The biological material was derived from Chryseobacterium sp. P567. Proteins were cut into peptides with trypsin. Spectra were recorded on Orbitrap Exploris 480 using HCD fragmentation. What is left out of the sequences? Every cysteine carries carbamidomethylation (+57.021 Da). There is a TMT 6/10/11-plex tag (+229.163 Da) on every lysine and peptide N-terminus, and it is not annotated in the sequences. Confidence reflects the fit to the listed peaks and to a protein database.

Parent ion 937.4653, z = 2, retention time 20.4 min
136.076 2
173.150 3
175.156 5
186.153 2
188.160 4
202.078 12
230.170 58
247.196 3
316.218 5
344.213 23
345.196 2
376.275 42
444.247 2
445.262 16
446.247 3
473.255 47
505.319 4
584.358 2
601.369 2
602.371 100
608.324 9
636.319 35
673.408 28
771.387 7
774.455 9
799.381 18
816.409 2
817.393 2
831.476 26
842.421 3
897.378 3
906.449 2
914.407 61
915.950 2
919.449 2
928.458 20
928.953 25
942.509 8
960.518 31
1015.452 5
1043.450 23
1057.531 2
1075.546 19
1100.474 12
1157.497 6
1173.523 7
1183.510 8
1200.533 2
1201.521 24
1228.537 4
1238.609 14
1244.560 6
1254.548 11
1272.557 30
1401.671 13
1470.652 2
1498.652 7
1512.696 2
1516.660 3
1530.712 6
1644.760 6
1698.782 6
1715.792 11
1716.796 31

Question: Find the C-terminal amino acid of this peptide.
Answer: Lysine, K.

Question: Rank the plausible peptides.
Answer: NEYYDEGTAPEK
Match probability: 99%

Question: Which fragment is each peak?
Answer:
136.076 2 immonium Y
173.150 3 ?
175.156 5 ?
186.153 2 ?
188.160 4 ?
202.078 12 ?
230.170 58 tag ion
247.196 3 ?
316.218 5 a1
344.213 23 b1
345.196 2 ?
376.275 42 y1
444.247 2 ?
445.262 16 a2
446.247 3 ?
473.255 47 b2
505.319 4 y2
584.358 2 y3-H2O
601.369 2 ?
602.371 100 y3
608.324 9 a3
636.319 35 b3
673.408 28 y4
771.387 7 a4
774.455 9 y5
799.381 18 b4
816.409 2 ?
817.393 2 ?
831.476 26 y6
842.421 3 ?
897.378 3 b5-NH3
906.449 2 ?
914.407 61 b5
915.950 2 ?
919.449 2 ?
928.458 20 precursor-H2O^2
928.953 25 precursor-NH3^2
942.509 8 y7-H2O
960.518 31 y7
1015.452 5 a6
1043.450 23 b6
1057.531 2 y8-H2O
1075.546 19 y8
1100.474 12 b7
1157.497 6 ?
1173.523 7 a8
1183.510 8 b8-H2O
1200.533 2 ?
1201.521 24 b8
1228.537 4 ?
1238.609 14 y9
1244.560 6 a9
1254.548 11 b9-H2O
1272.557 30 b9
1401.671 13 y10
1470.652 2 a11
1498.652 7 b11
1512.696 2 y11-H2O
1516.660 3 ?
1530.712 6 y11
1644.760 6 ?
1698.782 6 ?
1715.792 11 ?
1716.796 31 ?

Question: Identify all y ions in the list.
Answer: y1, y2, y3, y4, y5, y6, y7, y8, y9, y10 and y11.